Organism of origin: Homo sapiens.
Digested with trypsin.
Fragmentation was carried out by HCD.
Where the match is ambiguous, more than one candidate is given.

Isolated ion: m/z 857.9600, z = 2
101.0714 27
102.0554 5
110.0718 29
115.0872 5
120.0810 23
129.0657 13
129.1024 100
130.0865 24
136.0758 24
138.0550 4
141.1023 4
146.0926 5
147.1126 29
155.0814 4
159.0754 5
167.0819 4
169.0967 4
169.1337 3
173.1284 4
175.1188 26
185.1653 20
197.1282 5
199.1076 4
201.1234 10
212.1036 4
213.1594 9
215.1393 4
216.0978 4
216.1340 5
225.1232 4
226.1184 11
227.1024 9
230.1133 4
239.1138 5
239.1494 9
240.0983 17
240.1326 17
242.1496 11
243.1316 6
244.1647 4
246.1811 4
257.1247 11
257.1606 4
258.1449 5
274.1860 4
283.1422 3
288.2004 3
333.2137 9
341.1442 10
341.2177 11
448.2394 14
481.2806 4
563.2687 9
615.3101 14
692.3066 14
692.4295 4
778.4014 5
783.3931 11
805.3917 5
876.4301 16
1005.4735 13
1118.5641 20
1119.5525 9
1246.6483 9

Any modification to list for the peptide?
None to report.

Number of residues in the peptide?
It contains 15 residues.

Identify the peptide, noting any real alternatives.
VLQQKLEAIEDDSVK
Conf.: fairly high, 90%

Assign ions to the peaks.
101.0714,imm. Q
102.0554,imm. E
129.1024,y1-H2O
130.0865,y1-NH3
147.1126,y1
185.1653,a2
213.1594,b2
246.1811,y2
333.2137,y3
341.2177,b3
448.2394,y4
563.2687,y5
615.3101,y11-NH3(2+)
692.3066,y6
805.3917,y7
876.4301,y8
1005.4735,y9
1118.5641,y10
1246.6483,y11

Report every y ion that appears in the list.
y1, y2, y3, y4, y5, y6, y7, y8, y9, y10 and y11.